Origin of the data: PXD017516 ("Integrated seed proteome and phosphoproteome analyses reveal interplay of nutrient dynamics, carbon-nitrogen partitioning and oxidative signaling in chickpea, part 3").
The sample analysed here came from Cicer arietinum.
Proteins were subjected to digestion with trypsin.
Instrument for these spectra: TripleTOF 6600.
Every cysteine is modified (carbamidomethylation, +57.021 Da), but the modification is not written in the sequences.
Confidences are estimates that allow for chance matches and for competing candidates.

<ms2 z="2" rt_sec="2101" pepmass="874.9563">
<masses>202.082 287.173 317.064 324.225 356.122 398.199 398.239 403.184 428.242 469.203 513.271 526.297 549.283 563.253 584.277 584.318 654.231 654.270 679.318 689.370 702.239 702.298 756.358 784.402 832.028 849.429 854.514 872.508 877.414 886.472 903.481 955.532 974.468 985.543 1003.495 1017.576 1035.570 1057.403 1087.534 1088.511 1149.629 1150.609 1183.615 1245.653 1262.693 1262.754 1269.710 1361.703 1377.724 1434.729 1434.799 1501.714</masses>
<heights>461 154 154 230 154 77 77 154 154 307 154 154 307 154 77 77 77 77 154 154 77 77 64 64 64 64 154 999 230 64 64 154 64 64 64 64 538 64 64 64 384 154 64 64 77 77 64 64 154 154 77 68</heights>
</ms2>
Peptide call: SGGLGDLNYPLISDVTK [99%]
Molecular formula: C77H125N19O27; Precursor mass error: -0.7 ppm; Explained intensity: 62%; Cleavages seen: 10 of 16; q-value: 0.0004; Organism: Cicer arietinum; Measured neutral mass: 1747.898 Da; Stretches of unproven order: S1-G3, S13-K17
Annotation: 202.082 b3, 324.225 int PLI, 403.184 int SDVT, 428.242 y8-NH3^2, 469.203 b6-H2O, 549.283 y5, 689.370 y12^2, 854.514 y8-H2O, 872.508 y8, 877.414 b9, 974.468 b10, 1017.576 y9-H2O, 1035.570 y9, 1087.534 b11, 1149.629 y10, 1183.615 b12-NH3, 1245.653 y11-NH3, 1262.693 y11, 1377.724 y12, 1434.729 y13